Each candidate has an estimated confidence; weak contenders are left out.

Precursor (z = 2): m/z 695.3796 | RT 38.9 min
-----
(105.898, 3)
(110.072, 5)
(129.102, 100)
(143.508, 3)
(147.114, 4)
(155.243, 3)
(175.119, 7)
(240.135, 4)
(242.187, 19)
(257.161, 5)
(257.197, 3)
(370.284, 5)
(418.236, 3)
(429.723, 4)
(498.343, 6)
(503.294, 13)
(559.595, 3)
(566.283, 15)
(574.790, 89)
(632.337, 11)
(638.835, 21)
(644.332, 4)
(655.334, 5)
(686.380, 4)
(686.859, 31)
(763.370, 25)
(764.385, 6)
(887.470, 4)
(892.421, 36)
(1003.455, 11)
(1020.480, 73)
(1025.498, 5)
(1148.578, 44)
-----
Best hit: LKKQEMETQVR
Est. probability: 99%
PTMs: none; Formula: C58H104N18O19S; Monoisotopic mass: 1388.7446 Da; Precursor mass error: +0.0 ppm; Share of listed intensity explained: 74%; Organism: Homo sapiens; Observed mass: 1388.745 Da; Order not shown by the fragments: T8-V10
Assignments: 175.119 -> y1, 242.187 -> b2, 257.161 -> y2-NH3, 257.197 -> internal-KK, 370.284 -> b3, 498.343 -> b4, 503.294 -> y4, 566.283 -> y9-NH3 2+, 574.790 -> y9 2+, 632.337 -> y5, 638.835 -> y10 2+, 686.380 -> prec-H2O 2+, 686.859 -> prec-NH3 2+, 763.370 -> y6, 887.470 -> b7, 892.421 -> y7, 1003.455 -> y8-NH3, 1020.480 -> y8, 1148.578 -> y9

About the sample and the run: Origin (species): Homo sapiens. HLA class I complexes immunoaffinity purified from cells, peptides eluted; some samples SILAC labelled or SCX fractionated; LC-MS/MS on Q Exactive. Experimental condition: strain: HCC1143; material: cells; extract: HLA class I bound peptides (immunoprecipitation); method: Q Exactive. Precursor fragmentation: HCD.